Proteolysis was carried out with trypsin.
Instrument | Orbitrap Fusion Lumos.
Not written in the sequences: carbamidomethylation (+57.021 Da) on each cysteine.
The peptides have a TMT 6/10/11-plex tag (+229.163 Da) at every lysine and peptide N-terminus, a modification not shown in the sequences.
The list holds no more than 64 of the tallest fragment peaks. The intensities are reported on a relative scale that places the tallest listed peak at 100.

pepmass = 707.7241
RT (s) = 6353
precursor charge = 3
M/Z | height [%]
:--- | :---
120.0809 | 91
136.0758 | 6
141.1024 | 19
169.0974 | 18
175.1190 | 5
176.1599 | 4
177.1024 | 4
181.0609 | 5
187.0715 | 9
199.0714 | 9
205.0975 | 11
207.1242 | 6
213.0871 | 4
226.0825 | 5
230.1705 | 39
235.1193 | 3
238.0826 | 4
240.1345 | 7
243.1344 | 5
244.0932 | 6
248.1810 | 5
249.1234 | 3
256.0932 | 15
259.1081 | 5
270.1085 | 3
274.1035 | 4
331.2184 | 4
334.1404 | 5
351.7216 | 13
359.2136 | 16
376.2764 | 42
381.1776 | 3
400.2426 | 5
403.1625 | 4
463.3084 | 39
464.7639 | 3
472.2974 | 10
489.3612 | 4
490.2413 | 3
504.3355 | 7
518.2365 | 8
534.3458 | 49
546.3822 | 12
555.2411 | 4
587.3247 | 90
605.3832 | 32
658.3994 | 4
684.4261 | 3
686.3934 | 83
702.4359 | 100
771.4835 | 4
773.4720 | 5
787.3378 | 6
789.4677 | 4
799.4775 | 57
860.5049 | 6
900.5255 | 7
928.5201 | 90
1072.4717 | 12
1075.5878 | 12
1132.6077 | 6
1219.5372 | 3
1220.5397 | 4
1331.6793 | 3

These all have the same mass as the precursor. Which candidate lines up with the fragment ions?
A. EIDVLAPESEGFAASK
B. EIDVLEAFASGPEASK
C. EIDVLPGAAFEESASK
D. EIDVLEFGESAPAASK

(D)
b and y ions matched in the spectrum: 9 for A, 9 for B, 8 for C and 16 for D.

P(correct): 99%
Interpreted peaks:
imm. F: 120.0809
int AP-28: 141.1024
int AP: 169.0974
int FG-28: 177.1024
int GE: 187.0715
int FG: 205.0975
cleaved tag: 230.1705
int APA: 240.1345
int LE: 243.1344
int GES-18: 256.0932
int GES: 274.1035
a1: 331.2184
int EFG: 334.1404
y5^2: 351.7216
b1: 359.2136
y1: 376.2764
y2: 463.3084
b2: 472.2974
y3: 534.3458
b3: 587.3247
y4: 605.3832
a4: 658.3994
y5-18: 684.4261
b4: 686.3934
y5: 702.4359
a5: 771.4835
y6: 773.4720
b5: 799.4775
y7: 860.5049
a6: 900.5255
b6: 928.5201
b7: 1075.5878
b8: 1132.6077